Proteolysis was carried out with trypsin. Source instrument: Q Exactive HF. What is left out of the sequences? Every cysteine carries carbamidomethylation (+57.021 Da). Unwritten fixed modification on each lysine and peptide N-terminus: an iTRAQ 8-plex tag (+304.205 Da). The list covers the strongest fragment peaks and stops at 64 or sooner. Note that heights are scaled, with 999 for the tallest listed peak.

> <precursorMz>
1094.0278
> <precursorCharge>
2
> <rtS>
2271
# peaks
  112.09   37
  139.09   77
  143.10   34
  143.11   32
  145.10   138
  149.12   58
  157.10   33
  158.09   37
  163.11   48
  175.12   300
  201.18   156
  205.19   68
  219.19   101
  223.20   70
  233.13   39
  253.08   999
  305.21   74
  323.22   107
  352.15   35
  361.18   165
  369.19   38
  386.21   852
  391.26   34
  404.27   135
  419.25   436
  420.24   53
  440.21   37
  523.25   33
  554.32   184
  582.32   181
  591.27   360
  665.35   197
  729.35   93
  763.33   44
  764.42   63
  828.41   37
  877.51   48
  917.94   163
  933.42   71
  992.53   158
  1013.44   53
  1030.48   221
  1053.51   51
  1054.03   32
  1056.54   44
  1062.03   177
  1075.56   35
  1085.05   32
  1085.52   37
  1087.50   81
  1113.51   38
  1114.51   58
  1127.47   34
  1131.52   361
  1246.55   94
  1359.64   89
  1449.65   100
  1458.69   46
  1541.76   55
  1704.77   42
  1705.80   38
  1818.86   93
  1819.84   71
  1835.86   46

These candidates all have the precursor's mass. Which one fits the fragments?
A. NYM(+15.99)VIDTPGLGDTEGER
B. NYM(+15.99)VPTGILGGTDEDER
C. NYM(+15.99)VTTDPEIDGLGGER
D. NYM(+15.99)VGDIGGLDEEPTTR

NYM(+15.99)VIDTPGLGDTEGER, choice A. Per candidate, the matched b and y ions number 15 for A, 7 for B, 8 for C and 7 for D.

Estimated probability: 99%
Annotation: 112.09: imm(R-NH3) | 158.09: y1-NH3 | 175.12: y1 | 361.18: y3 | 391.26: a1 | 419.25: b1 | 440.21: int. PGLGD | 554.32: a2 | 582.32: b2 | 591.27: y5 | 665.35: b3-CH4SO | 729.35: b3 | 763.33: y7 | 764.42: b4-CH4SO | 828.41: b4 | 877.51: b5-CH4SO | 933.42: y9 | 992.53: b6-CH4SO | 1013.44: y10-NH3 | 1030.48: y10 | 1056.54: b6 | 1062.03: prec-CH4SO++ | 1085.52: prec-NH3++ | 1113.51: y11-H2O | 1114.51: y11-NH3 | 1131.52: y11 | 1246.55: y12 | 1359.64: y13 | 1458.69: y14